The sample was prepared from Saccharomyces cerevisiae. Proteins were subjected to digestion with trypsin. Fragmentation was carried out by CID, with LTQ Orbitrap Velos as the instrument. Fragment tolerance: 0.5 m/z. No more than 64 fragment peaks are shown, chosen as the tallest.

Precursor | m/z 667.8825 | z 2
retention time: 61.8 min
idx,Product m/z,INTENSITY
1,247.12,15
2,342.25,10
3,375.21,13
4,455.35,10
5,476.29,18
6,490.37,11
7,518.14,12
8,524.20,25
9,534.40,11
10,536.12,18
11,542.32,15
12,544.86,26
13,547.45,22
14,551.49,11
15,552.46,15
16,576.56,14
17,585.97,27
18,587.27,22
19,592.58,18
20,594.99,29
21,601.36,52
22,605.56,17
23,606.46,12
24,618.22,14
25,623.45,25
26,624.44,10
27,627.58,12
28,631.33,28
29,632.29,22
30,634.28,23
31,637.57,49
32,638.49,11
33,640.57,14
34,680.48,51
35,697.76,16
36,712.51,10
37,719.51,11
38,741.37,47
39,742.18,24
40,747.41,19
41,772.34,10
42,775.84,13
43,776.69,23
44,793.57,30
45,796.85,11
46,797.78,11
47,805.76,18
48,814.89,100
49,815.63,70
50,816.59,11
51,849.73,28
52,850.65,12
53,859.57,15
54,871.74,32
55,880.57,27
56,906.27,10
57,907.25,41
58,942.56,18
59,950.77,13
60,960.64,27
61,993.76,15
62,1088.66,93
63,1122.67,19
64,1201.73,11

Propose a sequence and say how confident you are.
VLELSLGFTKLD - 99%

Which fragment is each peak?
247.12 = y2, 342.25 = b3, 375.21 = y3, 455.35 = b4, 476.29 = y4, 542.32 = b5, 601.36 = b11(2+), 623.45 = y5, 624.44 = y5 isotope, 637.57 = b6-H2O, 638.49 = b6-H2O isotope, 680.48 = y6, 712.51 = b7, 793.57 = y7, 859.57 = b8, 880.57 = y8, 942.56 = b9-H2O, 960.64 = b9, 993.76 = y9, 1088.66 = b10, 1122.67 = y10, 1201.73 = b11

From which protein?
Protein MON2 (MON2, P48563), residues 1625 to 1636.

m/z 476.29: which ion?
m/z 476.29 is identified as y4, representing the last 4 residues (TKLD), charge 1+.

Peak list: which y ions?
y2, y3, y4, y5, y6, y7, y8, y9 and y10.